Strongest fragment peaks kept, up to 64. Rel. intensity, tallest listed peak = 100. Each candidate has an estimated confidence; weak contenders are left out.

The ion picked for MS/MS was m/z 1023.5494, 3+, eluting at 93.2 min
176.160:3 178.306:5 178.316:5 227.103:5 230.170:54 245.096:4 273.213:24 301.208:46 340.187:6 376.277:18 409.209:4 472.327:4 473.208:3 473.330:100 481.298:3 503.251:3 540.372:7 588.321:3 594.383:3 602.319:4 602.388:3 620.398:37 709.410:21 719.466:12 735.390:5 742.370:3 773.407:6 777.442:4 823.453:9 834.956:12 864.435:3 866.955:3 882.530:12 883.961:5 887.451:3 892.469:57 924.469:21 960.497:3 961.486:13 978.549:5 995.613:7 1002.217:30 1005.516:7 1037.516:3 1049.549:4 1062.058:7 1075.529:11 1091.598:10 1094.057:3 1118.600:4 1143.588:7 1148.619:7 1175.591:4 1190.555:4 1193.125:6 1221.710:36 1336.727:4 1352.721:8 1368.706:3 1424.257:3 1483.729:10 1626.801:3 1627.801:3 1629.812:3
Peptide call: [TMT6plex]-APM[Oxidation]IDNPEFK[TMT6plex]DDPELYVFPK[TMT6plex] 99%
Molecular formula: C134[13C]12H221N26[15N]3O40S | Calculated monoisotopic mass: 3067.6185 Da | Intensity explained: 74% | Measured neutral mass: 3067.626 Da
Labelled peaks: y1 at 376.277 | y2 at 473.330 | y3 at 620.398 | y4 at 719.466 | y5 at 882.530 | y6 at 995.613 | y8 at 1221.710 | y9 at 1336.727 | y12(2+) at 978.549 | y14(2+) at 1091.598 | y15(2+) at 1148.619 | b1 at 301.208 | b5 at 773.407 | b6 at 887.451 | b11(2+) at 866.955 | b12(2+) at 924.469 | b14(2+) at 1037.516 | b15(2+) at 1094.057 | b16(2+) at 1175.591 | y3-H2O at 602.388 | b3-CH4SO at 481.298 | b4-CH4SO at 594.383 | b5-CH4SO at 709.410 | b6-CH4SO at 823.453 | b8-CH4SO at 1049.549 | a1 at 273.213 | precursor-CH4SO(3+) at 1002.217 | internal-PE at 227.103 | internal-PM[Oxidation] at 245.096 | internal-PEL at 340.187 | internal-PM[Oxidation]ID at 473.208 | internal-PELY at 503.251 | internal-K[TMT6plex]DD at 588.321 | internal-PELYV at 602.319 | internal-FK[TMT6plex]DD at 735.390 | internal-PEFK[TMT6plex]DD at 961.486 | intact tag at 230.170

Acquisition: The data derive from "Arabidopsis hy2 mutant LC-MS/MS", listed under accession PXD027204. The analysed material came from Arabidopsis thaliana. Conditions of this sample: strain: Col-4; material: seedlings; genotype: wild type; medium: half-strength Murashige and Skoog, 1% sucrose, agar; fraction: 5. Cleaved with trypsin. Instrument used: Orbitrap Fusion Lumos. Fragmentation used: HCD.